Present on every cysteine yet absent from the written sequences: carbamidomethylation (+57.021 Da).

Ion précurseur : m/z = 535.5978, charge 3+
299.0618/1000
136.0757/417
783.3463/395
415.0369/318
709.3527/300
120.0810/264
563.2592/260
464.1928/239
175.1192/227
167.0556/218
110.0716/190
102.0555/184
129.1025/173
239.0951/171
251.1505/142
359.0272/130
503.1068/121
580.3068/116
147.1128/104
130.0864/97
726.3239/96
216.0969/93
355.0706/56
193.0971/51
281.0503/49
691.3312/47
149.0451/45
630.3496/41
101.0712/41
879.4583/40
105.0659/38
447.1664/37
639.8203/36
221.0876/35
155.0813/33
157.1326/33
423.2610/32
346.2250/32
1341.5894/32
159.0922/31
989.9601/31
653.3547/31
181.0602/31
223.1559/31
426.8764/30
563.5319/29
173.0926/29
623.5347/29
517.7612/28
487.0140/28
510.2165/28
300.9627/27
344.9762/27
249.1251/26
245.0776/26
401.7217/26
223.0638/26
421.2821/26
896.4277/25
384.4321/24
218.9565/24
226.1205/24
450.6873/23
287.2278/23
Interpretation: HLLTDELGYVCER
Estimated confidence: almost certain, 99%
Mods: only the fixed ones
Elemental formula: C69H109N19O23S
Calculated monoisotopic mass: 1603.7664 Da
Bond coverage: 8 of 12
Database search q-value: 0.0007
Species: Mus musculus
Order not fixed by the main ion series: H1-L2, L3-D5, C11-E12
Annotated peaks: 175.1192 = y1 +R, 464.1928 = y3 +CE, 563.2592 = y4 +V, 726.3239 = y5 +Y, 783.3463 = y6 +G, 896.4277 = y7 +L, 251.1505 = b2 +HL, 580.3068 = b5 +LTD, 709.3527 = b6 +E, 879.4583 = b8 +LG, 447.1664 = y3-NH3, 346.2250 = b3-H2O, 223.1559 = a2, 102.0555 = imm E, 110.0716 = imm H, 136.0757 = imm Y

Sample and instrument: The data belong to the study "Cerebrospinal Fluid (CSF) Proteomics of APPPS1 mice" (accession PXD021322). Origin (species): Mus musculus. 5 µL CSF denatured in urea/thiourea, reduced with DTT, alkylated with IAA, digested with LysC and trypsin, desalted on C18 StageTips; label-free 270 min nanoLC on 50 cm PepMap C18, Q Exactive top-10 DDA, two technical replicates. Sample details: material: cerebrospinal fluid; time: adult. enzyme=trypsin. Measured on Q Exactive (HCD).